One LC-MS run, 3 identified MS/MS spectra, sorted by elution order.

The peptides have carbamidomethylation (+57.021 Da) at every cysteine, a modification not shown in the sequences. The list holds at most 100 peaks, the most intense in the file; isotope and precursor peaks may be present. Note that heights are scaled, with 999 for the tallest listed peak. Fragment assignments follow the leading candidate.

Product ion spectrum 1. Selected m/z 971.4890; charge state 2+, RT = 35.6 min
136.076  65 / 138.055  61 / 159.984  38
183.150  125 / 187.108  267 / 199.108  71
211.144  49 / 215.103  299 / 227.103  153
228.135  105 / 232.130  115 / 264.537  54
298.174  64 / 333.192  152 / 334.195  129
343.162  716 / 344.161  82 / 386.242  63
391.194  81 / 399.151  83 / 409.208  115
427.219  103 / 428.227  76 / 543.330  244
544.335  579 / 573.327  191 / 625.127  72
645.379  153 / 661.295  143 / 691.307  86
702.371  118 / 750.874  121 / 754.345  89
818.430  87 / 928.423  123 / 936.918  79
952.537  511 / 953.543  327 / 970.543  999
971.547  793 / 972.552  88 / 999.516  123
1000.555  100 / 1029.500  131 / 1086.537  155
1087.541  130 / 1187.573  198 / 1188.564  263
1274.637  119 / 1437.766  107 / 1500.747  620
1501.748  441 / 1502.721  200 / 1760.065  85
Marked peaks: y5 at 573.327; y6 +E at 702.371; y9 +PTV at 999.516; y12 +TSS at 1274.637; y14 +PE at 1500.747; y14^2 at 750.874; b2 +DV at 215.103; b3 +Q at 343.162; a2 at 187.108; int(PTV) at 298.174; int(VPET) at 427.219; y14 M+1 at 1501.748
Suggested sequence: DVQVPETSSPTVEPTVEK - highly likely, 90%
Calculated monoisotopic mass: 1940.9579 Da; Intensity explained: 30%; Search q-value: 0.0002; Order not fixed by the main ion series: D1-V2, P5-E6, T7-S9, P10-V12, P14-K18

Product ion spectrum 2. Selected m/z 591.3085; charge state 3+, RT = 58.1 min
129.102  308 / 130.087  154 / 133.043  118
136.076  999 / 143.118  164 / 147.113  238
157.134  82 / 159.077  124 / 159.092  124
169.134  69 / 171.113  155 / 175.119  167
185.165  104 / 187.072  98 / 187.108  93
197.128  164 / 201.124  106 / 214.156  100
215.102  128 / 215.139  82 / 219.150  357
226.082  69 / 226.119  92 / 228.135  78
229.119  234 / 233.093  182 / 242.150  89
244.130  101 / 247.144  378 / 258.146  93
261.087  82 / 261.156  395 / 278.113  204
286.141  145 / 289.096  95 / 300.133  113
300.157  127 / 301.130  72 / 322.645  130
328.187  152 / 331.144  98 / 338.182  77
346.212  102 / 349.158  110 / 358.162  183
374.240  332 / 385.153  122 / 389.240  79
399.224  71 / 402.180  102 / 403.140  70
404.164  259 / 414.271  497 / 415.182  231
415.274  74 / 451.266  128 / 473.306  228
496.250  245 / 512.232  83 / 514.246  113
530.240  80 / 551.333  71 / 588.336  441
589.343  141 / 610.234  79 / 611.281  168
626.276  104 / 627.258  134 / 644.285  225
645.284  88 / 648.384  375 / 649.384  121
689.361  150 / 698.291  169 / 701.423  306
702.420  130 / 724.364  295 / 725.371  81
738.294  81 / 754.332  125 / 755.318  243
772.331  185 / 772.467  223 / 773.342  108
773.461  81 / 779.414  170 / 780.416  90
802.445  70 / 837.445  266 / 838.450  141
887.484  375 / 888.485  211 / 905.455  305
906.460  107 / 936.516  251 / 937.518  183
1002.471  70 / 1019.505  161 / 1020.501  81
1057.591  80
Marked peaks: y1 +K at 147.113; y2 +N at 261.156; y3 +L at 374.240; y4 +V at 473.306; y5 +D at 588.336; y6 +L at 701.423; y8 +DA at 887.484; y10 +GL at 1057.591; b2 +QL at 242.150; b3 +C at 402.180; b4 +Q at 530.240; b5 +N at 644.285; y1-18 at 129.102; y1-17 at 130.087; y2-17 at 244.130; b3-17 at 385.153; b4-18 at 512.232; b5-18 at 626.276; b5-17 at 627.258; b6-17 at 698.291; b7-18 at 754.332; b7-17 at 755.318; a2 at 214.156; int(GLD) at 286.141; int(LDA) at 300.157; int(LDV) at 328.187; int(ALDV) at 399.224; int(CQN) at 403.140; int(DALD) at 415.182; imm C(cam) at 133.043; y5 M+1 at 589.343; b5 M+1 at 645.284; y6 M+1 at 702.420; y8 M+1 at 888.485
Suggested sequence: QLCQNAGLDALDVLNK - almost certain, 99%
Calculated monoisotopic mass: 1770.8934 Da; Intensity explained: 36%; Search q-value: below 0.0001; Order not fixed by the main ion series: Q1-L2, G7-L8, D9-A10

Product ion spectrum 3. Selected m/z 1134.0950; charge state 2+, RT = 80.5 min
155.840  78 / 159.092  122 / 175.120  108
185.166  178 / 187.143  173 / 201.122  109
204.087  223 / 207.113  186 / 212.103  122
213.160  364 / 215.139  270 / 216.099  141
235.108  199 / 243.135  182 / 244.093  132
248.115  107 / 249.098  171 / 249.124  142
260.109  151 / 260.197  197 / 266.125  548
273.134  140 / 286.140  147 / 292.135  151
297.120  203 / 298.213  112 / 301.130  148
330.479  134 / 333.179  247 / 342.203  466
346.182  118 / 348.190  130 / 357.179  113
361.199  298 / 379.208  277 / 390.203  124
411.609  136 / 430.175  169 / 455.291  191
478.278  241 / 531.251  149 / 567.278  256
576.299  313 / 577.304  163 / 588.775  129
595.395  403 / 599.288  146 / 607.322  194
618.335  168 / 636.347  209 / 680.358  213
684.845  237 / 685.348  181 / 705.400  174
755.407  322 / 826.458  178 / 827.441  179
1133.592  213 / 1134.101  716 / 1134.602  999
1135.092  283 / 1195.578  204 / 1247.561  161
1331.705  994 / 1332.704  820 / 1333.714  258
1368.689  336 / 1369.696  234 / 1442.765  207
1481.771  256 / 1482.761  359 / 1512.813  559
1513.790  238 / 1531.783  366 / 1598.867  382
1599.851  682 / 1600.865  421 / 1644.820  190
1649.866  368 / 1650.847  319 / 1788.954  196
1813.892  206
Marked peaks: y2 +LK at 260.197; y14 at 1512.813; y15 +H at 1649.866; b2 +IV at 213.160; b3 +E at 342.203; b4 +L at 455.291; b6 +YH at 755.407; b7 +A at 826.458; b13 at 1368.689; b13^2 at 684.845; b14 +L at 1481.771; b15 +Y at 1644.820; b12-18^2 at 618.335; a2 at 185.166; p^2 at 1134.101; int(HAG) at 266.125; int(GLD) at 286.140; int(AGLD) at 357.179; b13^2 M+1 at 685.348; p^2 M+1 at 1134.602; b13 M+1 at 1369.696
Suggested sequence: IVELYHAGEAGLDLYYSLLK - highly likely, 90%
Calculated monoisotopic mass: 2266.1885 Da; Intensity explained: 33%; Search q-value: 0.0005; Order not fixed by the main ion series: I1-V2, G8-D13, Y16-L18, L19-K20

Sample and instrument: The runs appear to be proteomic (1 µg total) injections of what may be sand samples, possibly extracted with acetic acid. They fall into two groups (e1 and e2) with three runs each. The protein sample was treated with trypsin for digestion. Fragmentation method: HCD.